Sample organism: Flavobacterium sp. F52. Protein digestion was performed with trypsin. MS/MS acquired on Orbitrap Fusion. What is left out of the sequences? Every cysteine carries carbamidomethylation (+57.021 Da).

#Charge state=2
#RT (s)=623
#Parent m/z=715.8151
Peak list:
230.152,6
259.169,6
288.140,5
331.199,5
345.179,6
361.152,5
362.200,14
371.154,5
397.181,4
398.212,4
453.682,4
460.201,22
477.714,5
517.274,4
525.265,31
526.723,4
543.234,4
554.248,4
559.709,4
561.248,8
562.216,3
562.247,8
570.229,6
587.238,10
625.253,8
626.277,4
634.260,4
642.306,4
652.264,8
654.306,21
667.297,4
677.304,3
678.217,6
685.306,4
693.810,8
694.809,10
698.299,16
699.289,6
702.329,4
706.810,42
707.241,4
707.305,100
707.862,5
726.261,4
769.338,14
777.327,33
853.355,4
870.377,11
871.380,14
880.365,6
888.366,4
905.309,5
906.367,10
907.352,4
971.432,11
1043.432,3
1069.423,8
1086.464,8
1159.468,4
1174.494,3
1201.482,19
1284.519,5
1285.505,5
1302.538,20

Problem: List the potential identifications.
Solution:
* KTDDTTDEYSQK	0.99

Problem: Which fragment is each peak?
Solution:
| m/z | ion |
|---|---|
| 230.152 | b2 |
| 345.179 | b3 |
| 362.200 | y3 |
| 453.682 | b8++ |
| 460.201 | b4 |
| 477.714 | y8-NH3++ |
| 525.265 | y4 |
| 543.234 | b5-H2O |
| 561.248 | b5 |
| 570.229 | b10-NH3++ |
| 634.260 | b11-NH3++ |
| 654.306 | y5 |
| 706.810 | parent-H2O++ |
| 707.305 | parent-NH3++ |
| 769.338 | y6 |
| 777.327 | b7 |
| 853.355 | y7-NH3 |
| 870.377 | y7 |
| 888.366 | b8-H2O |
| 906.367 | b8 |
| 971.432 | y8 |
| 1069.423 | b9 |
| 1086.464 | y9 |
| 1201.482 | y10 |
| 1284.519 | b11 |
| 1285.505 | y11-NH3 |
| 1302.538 | y11 |

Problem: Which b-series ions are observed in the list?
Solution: b2, b3, b4, b5, b7, b8, b9 and b11.

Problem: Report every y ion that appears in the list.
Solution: y3, y4, y5, y6, y7, y8, y9, y10 and y11.